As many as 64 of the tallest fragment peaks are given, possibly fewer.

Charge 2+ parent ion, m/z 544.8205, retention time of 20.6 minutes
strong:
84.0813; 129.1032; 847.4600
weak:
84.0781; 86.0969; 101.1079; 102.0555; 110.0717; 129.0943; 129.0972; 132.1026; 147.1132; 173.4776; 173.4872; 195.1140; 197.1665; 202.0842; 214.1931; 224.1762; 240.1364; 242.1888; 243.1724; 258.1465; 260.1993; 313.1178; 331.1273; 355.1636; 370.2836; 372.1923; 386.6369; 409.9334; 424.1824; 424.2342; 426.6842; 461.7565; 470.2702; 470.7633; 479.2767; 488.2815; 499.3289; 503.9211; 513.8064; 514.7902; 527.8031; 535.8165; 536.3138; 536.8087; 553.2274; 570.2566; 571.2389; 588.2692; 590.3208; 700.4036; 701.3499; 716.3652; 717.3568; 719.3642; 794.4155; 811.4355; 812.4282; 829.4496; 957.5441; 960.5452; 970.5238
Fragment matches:
* 132.1026 = y1
* 260.1993 = y2
* 590.3208 = y5
* 719.3642 = y6
* 847.4600 = y7
* 424.2342 = y7(2+)
* 960.5452 = y8
* 242.1888 = b2
* 370.2836 = b3
* 499.3289 = b4
* 700.4036 = b6
* 829.4496 = b7
* 957.5441 = b8
* 479.2767 = b8(2+)
* 243.1724 = y2-17
* 701.3499 = y6-18
* 224.1762 = b2-18
* 811.4355 = b7-18
* 812.4282 = b7-17
* 470.2702 = b8-18(2+)
* 470.7633 = b8-17(2+)
* 101.1079 = a1
* 214.1931 = a2
* 535.8165 = prec-18(2+)
* 536.3138 = prec-17(2+)
* 313.1178 = internal-ENS-18
* 331.1273 = internal-ENS
* 372.1923 = internal-KEN
* 84.0813 = imm(K-17)
* 86.0969 = imm(L/I)
* 102.0555 = imm(E)
Sequences that fit:
#1 KIKENSEKI (confidence 0.99)
Chemical formula: C47H85N13O16
Calculated mass: 1087.6237 Da
Precursor error: +2.5 ppm
Intensity explained: 52%
Backbone bonds with an ion: 7 of 8
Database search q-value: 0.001
Species: Homo sapiens
Residues the ladder does not order: N5-S6

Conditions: The origin of the sample is Homo sapiens. Recorded for this sample: run type: fraction series; strain: SK-N-MC expressing HLA-A*02:01; material: cells; health: Ewing sarcoma; treatment: interferon gamma; dose: 100 IU/mL; time: 24 h; extract: HLA class I peptides (bb7.2 immunoprecipitation); fraction: 10. The peptides went into the measurement without being digested by a protease. The spectra come from Orbitrap Fusion, and fragmentation was by HCD.